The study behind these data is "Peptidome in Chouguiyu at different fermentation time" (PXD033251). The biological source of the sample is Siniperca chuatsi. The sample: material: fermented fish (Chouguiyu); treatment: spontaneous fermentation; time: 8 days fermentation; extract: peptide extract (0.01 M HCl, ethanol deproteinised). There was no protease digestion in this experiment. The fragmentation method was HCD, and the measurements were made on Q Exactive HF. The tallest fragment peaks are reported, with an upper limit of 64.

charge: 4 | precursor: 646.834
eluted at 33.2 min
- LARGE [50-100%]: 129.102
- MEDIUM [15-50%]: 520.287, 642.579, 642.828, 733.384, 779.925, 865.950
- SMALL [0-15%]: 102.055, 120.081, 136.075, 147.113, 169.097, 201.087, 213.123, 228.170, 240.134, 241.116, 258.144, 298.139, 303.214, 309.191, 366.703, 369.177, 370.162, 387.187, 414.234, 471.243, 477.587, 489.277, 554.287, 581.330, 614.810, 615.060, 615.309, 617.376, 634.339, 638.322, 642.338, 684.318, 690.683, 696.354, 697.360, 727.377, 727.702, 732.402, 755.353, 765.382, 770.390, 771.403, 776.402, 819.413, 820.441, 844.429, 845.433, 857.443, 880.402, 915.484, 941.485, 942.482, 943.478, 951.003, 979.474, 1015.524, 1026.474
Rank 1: KEEPAEAVGDWRKNIEDKADRK
Match probability: 99%
Calculated monoisotopic mass: 2583.3041 Da
Cleavages seen: 13 of 21
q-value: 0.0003
From protein: Troponin I (B9VJM2)
Location: 144-165
Neutral mass: 2583.307 Da
Identified fragments: y1-H2O at 129.102, y12+++ at 520.287, y19+++ at 733.384, precursor-NH3++++ iso1 at 642.828, precursor-NH3++++ at 642.579, y14++ at 865.950, y12++ at 779.925, b2-H2O at 240.134, y4 at 489.277, b3-H2O at 369.177, b7 at 755.353, y21++++ iso1 at 615.060, y15++ at 915.484, b3 at 387.187, y21++++ iso2 at 615.309, y21+++ at 819.413, y21++++ at 614.810, y5 at 617.376, int. EPA at 298.139, y6++ at 366.703, b6 at 684.318, immonium E at 102.055, int. PA at 169.097, b10 at 1026.474, b2 at 258.144, y16-NH3++ at 942.482, y16++ at 951.003, y5++ at 309.191, y2 at 303.214, int. AE at 201.087, y20+++ at 776.402, y6 at 732.402, b3-NH3 at 370.162, y17++ at 1015.524, b2-NH3 at 241.116, y1 at 147.113, y16+++ at 634.339, y14-NH3++ at 857.443